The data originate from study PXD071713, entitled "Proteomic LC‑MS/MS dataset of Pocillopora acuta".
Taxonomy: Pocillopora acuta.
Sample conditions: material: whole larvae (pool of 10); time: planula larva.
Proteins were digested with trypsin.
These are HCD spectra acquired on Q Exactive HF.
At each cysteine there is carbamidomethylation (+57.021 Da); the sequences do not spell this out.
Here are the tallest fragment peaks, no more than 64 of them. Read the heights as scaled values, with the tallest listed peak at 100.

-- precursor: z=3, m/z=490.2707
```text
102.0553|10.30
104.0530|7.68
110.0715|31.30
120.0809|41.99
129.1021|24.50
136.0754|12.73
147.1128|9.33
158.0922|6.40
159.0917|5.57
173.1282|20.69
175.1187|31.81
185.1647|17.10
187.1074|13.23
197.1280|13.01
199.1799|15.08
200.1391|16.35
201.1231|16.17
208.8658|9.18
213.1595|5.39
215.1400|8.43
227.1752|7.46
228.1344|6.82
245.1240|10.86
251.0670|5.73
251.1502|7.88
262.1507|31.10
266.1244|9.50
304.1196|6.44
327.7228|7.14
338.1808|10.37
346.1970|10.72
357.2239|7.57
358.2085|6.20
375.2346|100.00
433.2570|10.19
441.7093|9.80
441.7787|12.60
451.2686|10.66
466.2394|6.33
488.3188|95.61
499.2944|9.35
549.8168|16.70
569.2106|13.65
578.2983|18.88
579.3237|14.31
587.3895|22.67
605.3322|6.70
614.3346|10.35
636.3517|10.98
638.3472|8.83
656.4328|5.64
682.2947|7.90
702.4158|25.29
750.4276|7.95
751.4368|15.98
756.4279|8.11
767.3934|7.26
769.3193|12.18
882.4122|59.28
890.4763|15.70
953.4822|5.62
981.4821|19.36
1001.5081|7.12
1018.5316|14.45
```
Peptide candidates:
#1 LSIHQGMDVILSR	0.99
Modifications: none; Calculated monoisotopic mass: 1467.7868 Da; Precursor mass error: +2.4 ppm; Matched intensity: 67%; Bond coverage: 11 of 12; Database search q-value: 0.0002; Neutral mass: 1467.790 Da
Fragment matches: 104.0530 is imm(M), 110.0715 is imm(H), 158.0922 is y1-NH3, 173.1282 is a2, 175.1187 is y1, 185.1647 is int VI-CO, 199.1799 is int IL-CO, 201.1231 is b2, 213.1595 is int VI, 227.1752 is int IL, 245.1240 is y2-NH3, 251.1502 is int IH, 262.1507 is y2, 266.1244 is int HQ, 338.1808 is int SIH, 357.2239 is y3-H2O, 358.2085 is y3-NH3, 375.2346 is y3, 433.2570 is b4-H2O, 441.7093 is b8²⁺, 451.2686 is b4, 466.2394 is int SIHQ, 488.3188 is y4, 578.2983 is y10²⁺, 579.3237 is b5, 587.3895 is y5, 636.3517 is b6, 702.4158 is y6, 767.3934 is b7, 882.4122 is b8, 890.4763 is y8, 953.4822 is a9, 981.4821 is b9, 1001.5081 is y9-NH3, 1018.5316 is y9